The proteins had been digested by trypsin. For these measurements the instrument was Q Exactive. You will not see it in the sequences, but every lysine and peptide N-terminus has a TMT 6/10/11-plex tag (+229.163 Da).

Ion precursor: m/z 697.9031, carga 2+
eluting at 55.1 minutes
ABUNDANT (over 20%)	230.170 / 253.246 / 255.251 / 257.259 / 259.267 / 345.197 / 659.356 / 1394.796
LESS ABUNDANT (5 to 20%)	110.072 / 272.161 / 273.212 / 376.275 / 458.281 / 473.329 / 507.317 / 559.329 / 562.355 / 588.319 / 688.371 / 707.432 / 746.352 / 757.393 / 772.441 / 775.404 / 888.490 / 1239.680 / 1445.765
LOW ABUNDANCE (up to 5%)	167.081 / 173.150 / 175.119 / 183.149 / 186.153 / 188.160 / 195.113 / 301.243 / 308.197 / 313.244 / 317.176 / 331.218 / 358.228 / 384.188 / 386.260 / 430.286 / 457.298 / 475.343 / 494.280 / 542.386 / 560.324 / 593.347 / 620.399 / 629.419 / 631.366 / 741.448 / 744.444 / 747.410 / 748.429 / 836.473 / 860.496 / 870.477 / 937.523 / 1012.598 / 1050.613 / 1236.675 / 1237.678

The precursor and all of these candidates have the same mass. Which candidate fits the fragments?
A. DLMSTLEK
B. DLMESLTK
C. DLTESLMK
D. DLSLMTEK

The peptide is DLTESLMK (C). The b and y ions that match come to 5 for A, 5 for B, 13 for C and 5 for D.

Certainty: 99%
Peak identities: 230.170: cleaved tag, 345.197: b1+, 1394.796: precursor+, 376.275: y1+, 775.404: b5+, 688.371: b4+, 458.281: b2+, 559.329: b3+, 707.432: y4+, 888.490: b6+, 507.317: y2+, 757.393: b5-H2O+, 430.286: a2+, 937.523: y6+, 870.477: b6-H2O+, 620.399: y3+, 747.410: a5+, 836.473: y5+, 860.496: a6+, 1050.613: y7+